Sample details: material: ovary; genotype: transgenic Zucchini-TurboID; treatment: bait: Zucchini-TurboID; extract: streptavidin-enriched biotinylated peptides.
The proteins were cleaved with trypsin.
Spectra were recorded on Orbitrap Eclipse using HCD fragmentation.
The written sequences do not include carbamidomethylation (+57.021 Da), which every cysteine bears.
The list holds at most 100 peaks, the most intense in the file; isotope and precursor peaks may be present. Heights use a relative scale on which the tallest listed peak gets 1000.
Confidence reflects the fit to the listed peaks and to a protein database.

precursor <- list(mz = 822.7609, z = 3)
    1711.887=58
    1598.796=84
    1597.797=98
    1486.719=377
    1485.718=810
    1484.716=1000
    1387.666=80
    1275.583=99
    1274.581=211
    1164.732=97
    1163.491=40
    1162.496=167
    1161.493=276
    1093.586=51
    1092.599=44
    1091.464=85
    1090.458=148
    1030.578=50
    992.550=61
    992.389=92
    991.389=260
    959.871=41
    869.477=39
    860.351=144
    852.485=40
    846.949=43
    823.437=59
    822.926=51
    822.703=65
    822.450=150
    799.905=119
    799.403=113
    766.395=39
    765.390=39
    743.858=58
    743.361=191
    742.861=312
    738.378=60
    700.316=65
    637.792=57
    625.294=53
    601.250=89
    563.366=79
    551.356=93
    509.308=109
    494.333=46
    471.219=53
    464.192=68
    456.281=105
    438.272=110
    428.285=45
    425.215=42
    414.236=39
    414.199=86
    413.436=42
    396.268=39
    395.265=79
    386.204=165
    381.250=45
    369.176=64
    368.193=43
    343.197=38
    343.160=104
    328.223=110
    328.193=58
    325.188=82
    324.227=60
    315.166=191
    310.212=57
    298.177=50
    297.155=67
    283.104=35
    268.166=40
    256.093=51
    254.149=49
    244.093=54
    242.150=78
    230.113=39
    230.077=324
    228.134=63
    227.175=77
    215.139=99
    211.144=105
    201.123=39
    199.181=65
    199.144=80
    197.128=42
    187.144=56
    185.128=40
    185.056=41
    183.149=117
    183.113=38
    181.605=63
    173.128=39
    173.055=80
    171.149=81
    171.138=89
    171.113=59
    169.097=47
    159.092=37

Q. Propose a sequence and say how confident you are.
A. N[+0.9840]GGLAGATILLPIIAVMCVHCER (near certain, 98%)

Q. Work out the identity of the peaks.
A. 464.19 y3, 601.25 y4, 700.32 y5, 860.35 y6, 991.39 y7, 1090.46 y8, 1161.49 y9, 1274.58 y10, 637.79 y10²⁺, 1387.67 y11, 1484.72 y12, 742.86 y12²⁺, 1597.80 y13, 799.40 y13²⁺, 173.06 b2, 230.08 b3, 343.16 b4, 414.20 b5, 471.22 b6, 869.48 b10, 625.29 b8-H2O, 738.38 b9-H2O, 315.17 a4, 386.20 a5, 171.11 int. GL, 183.15 int. LP-CO, 185.13 int. LA, 187.14 int. TI-CO, 197.13 int. TI-H2O, 199.18 int. IL-CO, 211.14 int. LP, 215.14 int. TI, 227.18 int. IL, 228.13 int. GGL, 230.11 int. GAT, 242.15 int. GLA, 310.21 int. TIL-H2O, 324.23 int. LLP, 328.22 int. TIL, 343.20 int. GATI, 395.27 int. PIIA, 494.33 int. PIIAV, 396.27 int. PIIA 13C, 743.36 y12²⁺ 13C, 743.86 y12²⁺ 13C2, 799.91 y13²⁺ 13C, 992.39 y7 13C, 1091.46 y8 13C, 1162.50 y9 13C, 1163.49 y9 13C2, 1275.58 y10 13C, 1485.72 y12 13C, 1486.72 y12 13C2, 1598.80 y13 13C

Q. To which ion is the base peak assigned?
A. The ion y12 gives the peak at m/z 1484.716; it corresponds to the last 12 residues (PIIAVMCVHCER), charge 1+.

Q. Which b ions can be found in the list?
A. b2, b3, b4, b5, b6 and b10.

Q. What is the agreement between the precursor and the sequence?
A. The error is +0.6 ppm relative to the theoretical m/z of 822.7604.

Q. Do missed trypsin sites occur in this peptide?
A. None were missed.